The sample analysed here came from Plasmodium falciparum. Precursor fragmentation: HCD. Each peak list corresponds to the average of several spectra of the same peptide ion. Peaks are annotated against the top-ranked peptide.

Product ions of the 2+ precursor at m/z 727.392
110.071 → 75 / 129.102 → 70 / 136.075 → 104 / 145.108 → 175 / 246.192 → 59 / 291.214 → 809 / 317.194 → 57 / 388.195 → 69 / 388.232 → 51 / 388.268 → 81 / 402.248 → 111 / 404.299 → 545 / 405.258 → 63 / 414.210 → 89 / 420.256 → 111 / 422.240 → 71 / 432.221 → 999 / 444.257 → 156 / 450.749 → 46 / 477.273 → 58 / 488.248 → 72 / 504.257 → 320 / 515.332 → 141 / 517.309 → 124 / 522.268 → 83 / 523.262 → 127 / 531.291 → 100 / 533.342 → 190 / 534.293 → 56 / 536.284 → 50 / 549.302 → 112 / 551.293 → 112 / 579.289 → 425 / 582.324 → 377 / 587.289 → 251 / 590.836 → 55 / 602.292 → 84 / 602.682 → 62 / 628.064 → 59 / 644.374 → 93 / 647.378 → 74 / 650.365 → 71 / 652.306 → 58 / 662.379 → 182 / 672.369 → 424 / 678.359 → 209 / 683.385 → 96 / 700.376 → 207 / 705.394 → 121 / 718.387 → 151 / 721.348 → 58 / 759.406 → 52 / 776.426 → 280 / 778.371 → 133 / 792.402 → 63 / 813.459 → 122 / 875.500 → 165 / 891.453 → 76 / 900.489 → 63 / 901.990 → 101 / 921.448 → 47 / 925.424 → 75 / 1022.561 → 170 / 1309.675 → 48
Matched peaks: intact tag = 145.108, y(1) = 291.214, b(2) = 317.194, y(2) = 404.299, b(3)-H2O = 414.210, b(3) = 432.221, y(3)-H2O = 515.332, y(3) = 533.342, a(4) = 551.293, b(4) = 579.289, y(4)-H2O = 644.374, a(5) = 650.365, y(4) = 662.379, b(5) = 678.359, prec-H2O²⁺ = 718.387, y(5)-NH3 = 759.406, y(5) = 776.426, b(6) = 792.402, y(6) = 875.500, b(7) = 921.448, y(7) = 1022.561
Possible identities:
- (itraq4)-ATDFVNEELK(itraq4) - near certain
Modified residues: an iTRAQ 4-plex tag on the N-terminus and an iTRAQ 4-plex tag on K10 | Formula: C59[13C]6H104N14[15N]2O21 | Calculated monoisotopic mass: 1452.7704 Da | Share of listed intensity explained: 52% | Cleavages seen: 8 of 9